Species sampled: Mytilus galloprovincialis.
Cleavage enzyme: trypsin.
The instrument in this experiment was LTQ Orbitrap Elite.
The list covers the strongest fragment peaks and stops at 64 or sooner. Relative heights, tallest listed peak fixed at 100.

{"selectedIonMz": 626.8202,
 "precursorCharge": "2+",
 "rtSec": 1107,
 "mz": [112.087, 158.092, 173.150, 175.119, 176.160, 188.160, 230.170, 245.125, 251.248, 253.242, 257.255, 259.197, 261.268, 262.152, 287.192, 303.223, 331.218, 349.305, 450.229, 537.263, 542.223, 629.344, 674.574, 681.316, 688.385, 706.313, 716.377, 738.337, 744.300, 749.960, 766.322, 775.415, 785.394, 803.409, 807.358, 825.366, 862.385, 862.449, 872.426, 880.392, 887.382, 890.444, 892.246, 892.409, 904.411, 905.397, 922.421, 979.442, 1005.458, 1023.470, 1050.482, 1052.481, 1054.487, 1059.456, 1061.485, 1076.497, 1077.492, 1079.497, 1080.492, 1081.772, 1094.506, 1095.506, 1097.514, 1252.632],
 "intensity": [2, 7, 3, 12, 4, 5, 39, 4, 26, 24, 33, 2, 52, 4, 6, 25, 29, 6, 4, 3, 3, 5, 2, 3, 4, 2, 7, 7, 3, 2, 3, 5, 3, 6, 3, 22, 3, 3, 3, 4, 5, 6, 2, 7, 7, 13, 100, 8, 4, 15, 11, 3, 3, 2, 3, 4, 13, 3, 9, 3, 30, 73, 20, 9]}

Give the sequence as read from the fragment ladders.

The neutral mass is 1251.626 Da for the 2+ precursor at m/z 626.8202.

y ions read from the C-terminal end; the starting point is water plus a proton (19.018):
y1 175.119: +156.101 = R
y2 262.152: +87.033 = S
y4 450.229: +188.077 = maybe G + M, or S + T; order not shown
y5 537.263: +87.034 = S
y7 681.316: +144.053 = maybe G + S; order not shown
y8 738.337: +57.021 = G
y9 825.366: +87.029 = S
y10 922.421: +97.055 = P
The last y ion falls 330.21 short of MH+, which corresponds to T with the terminal +229.16

b series, reading in from the N-terminus, initial value a proton (1.007):
b1 331.218: +330.211 = T with the terminal +229.16
b ion 629.344: +298.126 = an unassigned stretch
b ion 716.377: +87.033 = S
b ion 803.409: +87.032 = S
b ion 890.444: +87.035 = S
The whole peptide (MH+ - H2O) lies 344.18 above the last b ion, matching an unassigned stretch

Between the cleavages of b 629.344 and y 681.316, by the precursor mass: 57.02 = G
Between the cleavages of b 890.444 and y 262.152, by the precursor mass: 101.04 = T

The matched sequence, [TMT6plex]-TPSGGSSSTSR, has a theoretical mass of 1251.626 Da.

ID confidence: 99%
Peak annotations:
| m/z | ion |
|---|---|
| 175.119 | y1 |
| 262.152 | y2 |
| 450.229 | y4 |
| 537.263 | y5 |
| 681.316 | y7 |
| 738.337 | y8 |
| 825.366 | y9 |
| 922.421 | y10 |
| 331.218 | b1 |
| 629.344 | b5 |
| 716.377 | b6 |
| 803.409 | b7 |
| 890.444 | b8 |
| 158.092 | y1-NH3 |
| 245.125 | y2-NH3 |
| 807.358 | y9-H2O |
| 904.411 | y10-H2O |
| 905.397 | y10-NH3 |
| 785.394 | b7-H2O |
| 872.426 | b8-H2O |
| 303.223 | a1 |
| 688.385 | a6 |
| 775.415 | a7 |
| 862.449 | a8 |
| 1252.632 | precursor |
| 112.087 | imm. R-NH3 |
| 230.170 | intact tag |